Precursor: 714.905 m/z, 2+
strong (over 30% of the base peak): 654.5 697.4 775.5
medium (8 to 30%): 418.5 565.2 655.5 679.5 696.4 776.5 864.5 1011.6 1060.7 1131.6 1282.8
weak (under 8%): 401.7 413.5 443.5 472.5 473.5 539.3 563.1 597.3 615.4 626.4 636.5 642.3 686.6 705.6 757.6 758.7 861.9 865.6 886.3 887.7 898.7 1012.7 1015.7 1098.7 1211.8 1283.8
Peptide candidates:
1. ALLADGLPIFSLAQ (prob. 90%)
Mods: none
Formula: C67H109N15O19
Calculated monoisotopic mass: 1427.8024 Da
Matched intensity: 62%
From protein: ABC transporter (sll0759, Q55619)
Position in protein: 293-306
Observed mass: 1427.795 Da
Annotated peaks: 565.2 is y5, 775.5 is y7 +PI, 1060.7 is y10 +DGL, 1131.6 is y11 +A, 654.5 is b7, 864.5 is b9 +PI, 1011.6 is b10 +F, 1098.7 is b11 +S, 1211.8 is b12 +L, 1282.8 is b13 +A, 757.6 is y7-H2O, 636.5 is b7-H2O, 626.4 is a7, 655.5 is b7 isotope, 776.5 is y7 isotope, 865.6 is b9 isotope, 1012.7 is b10 isotope, 1283.8 is b13 isotope

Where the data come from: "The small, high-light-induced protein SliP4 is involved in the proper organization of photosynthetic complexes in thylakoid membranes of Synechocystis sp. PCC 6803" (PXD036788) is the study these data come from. Sample origin: Synechocystis sp. PCC 6803. The peptides result from digestion with trypsin. For these measurements the instrument was LTQ Orbitrap Velos. Fragment m/z values are accurate only to about 0.5.